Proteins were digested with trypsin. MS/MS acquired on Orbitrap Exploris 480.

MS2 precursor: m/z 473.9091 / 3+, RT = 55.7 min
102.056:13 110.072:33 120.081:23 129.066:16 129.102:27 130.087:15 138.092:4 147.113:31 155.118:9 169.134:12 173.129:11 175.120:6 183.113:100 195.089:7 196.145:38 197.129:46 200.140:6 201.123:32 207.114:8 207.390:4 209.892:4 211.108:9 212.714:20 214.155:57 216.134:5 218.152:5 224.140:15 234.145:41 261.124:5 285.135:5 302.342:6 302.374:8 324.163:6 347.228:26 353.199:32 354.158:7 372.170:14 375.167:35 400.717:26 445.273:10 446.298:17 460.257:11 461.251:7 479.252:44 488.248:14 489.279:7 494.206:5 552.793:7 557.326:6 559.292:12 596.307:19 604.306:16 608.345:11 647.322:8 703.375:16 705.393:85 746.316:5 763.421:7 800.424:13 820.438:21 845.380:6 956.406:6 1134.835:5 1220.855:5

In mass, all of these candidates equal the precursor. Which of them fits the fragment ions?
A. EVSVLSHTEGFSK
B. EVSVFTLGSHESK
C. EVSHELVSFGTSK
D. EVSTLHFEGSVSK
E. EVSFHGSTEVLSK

E, namely EVSFHGSTEVLSK.

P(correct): 99%
Identified fragments: 102.056 [a1], 110.072 [H immonium], 120.081 [F immonium], 129.102 [y1-H2O], 130.087 [y1-NH3], 147.113 [y1], 201.123 [a2], 211.108 [b2-H2O], 216.134 [y2-H2O], 234.145 [y2], 347.228 [y3], 354.158 [SFH-H2O internal], 372.170 [SFH internal], 446.298 [y4], 479.252 [y9++], 552.793 [y10++], 557.326 [y5-H2O], 596.307 [y11++], 763.421 [y7], 820.438 [y8], 845.380 [b8], 956.406 [b9-H2O]